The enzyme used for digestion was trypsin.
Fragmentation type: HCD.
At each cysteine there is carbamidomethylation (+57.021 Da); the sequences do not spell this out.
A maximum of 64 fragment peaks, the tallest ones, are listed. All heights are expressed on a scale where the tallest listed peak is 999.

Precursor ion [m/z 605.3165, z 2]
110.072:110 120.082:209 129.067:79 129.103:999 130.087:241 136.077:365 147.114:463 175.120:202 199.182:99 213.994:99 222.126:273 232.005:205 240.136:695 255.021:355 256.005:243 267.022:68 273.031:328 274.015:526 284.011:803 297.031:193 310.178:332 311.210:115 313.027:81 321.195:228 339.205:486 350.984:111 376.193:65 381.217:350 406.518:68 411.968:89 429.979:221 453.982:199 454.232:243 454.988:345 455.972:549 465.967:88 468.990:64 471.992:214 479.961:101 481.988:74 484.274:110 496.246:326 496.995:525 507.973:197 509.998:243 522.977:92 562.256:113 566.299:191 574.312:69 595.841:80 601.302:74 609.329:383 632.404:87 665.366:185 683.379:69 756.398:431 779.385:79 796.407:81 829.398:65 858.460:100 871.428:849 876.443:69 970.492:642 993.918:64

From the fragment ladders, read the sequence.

The neutral mass is 1208.618 Da for the 2+ precursor at m/z 605.3165.

y-ion series, C-terminus onward, starting at 19.018 (water plus a proton):
y1 147.114: +128.096 = K
y2 310.178: +163.064 = Y
y3 381.217: +71.039 = A
y4 496.246: +115.029 = D
y5 609.329: +113.083 = L/I
y6 756.398: +147.069 = F
y7 871.428: +115.030 = D
y8 970.492: +99.064 = V
From the last y ion to the intact peptide (MH+): 239.13 = a stretch of undetermined residues

From a start of one proton (1.007), the b ions read from the N-terminal end:
b(n) 240.136: +239.129 = a stretch of undetermined residues
b(n) 339.205: +99.069 = V
b(n) 454.232: +115.027 = D
b(n) 601.302: +147.070 = F

That gives <239.129>VDFLDAYK; these steps do not settle the rest. I and L are not distinguished.

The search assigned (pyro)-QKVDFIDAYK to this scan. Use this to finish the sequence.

239.129 = (pyro)-QK (calculated 239.127)
Whole peptide: calculated 1208.608 Da, measured 1208.618.

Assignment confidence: 0.99
Ions assigned:
mz,ion
120.082,immonium F
129.103,y1-H2O
130.087,y1-NH3
136.077,immonium Y
147.114,y1
222.126,b2-H2O
240.136,b2
310.178,y2
311.210,a3
321.195,b3-H2O
339.205,b3
381.217,y3
454.232,b4
496.246,y4
601.302,b5
609.329,y5
756.398,y6
871.428,y7
970.492,y8